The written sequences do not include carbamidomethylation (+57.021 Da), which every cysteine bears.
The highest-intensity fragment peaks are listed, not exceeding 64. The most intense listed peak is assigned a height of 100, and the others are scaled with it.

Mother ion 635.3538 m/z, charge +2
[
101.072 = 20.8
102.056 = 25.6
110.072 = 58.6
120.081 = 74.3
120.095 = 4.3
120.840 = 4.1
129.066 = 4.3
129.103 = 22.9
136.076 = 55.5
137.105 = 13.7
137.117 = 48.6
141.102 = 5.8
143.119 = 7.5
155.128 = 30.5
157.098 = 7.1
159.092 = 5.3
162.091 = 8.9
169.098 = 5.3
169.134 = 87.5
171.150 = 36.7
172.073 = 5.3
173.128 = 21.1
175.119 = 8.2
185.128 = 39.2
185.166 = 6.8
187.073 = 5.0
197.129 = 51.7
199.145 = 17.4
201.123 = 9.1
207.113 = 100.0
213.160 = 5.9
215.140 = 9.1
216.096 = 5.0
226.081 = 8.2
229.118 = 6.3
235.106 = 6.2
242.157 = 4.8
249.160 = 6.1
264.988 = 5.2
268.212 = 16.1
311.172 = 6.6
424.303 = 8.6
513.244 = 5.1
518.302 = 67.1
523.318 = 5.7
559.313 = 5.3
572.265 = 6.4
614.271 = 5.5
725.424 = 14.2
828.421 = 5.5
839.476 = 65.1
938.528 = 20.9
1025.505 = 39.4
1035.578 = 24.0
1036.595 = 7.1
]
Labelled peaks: 155.128: y1 | 268.212: y2 | 424.303: y4 | 725.424: y7 | 839.476: y8 | 938.528: y9 | 1035.578: y10 | 518.302: y10^2 | 235.106: b2 | 137.117: y1-18 | 207.113: a2 | 311.172: int(PVN) | 120.081: F immonium
Candidates, best first:
1. SFPVNSDVGVLK[Label:13C(6)15N(2)] | 99%
Modified residues: a heavy SILAC label on K12 | Chemical formula: C51[13C]6H92N12[15N]2O18 | Explained intensity: 42% | Cleavages seen: 7 of 11 | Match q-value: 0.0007 | Protein match: Coatomer subunit delta (ARCN1, P48444) | Protein positions: 352-363 | Order taken from the database: S1-F2, S6-V8, G9-V10

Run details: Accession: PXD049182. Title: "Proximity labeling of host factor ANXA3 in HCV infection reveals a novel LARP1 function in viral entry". SILAC-labeled Huh7.5 cells, biotin labeling, streptavidin pull-down of mixed light/heavy lysates, SDS-PAGE and in-gel trypsin digestion; nanoAcquity C18 60 min gradient, Q Exactive DDA top15 HCD. Sample details: organism: Homo sapiens; hepatitis C virus; strain: Huh7.5; material: cell lysate streptavidin pull-down; extract: biotinylated proteins, streptavidin enrichment, in-gel trypsin digest. Digest: trypsin. How were the spectra acquired? On Q Exactive, using HCD.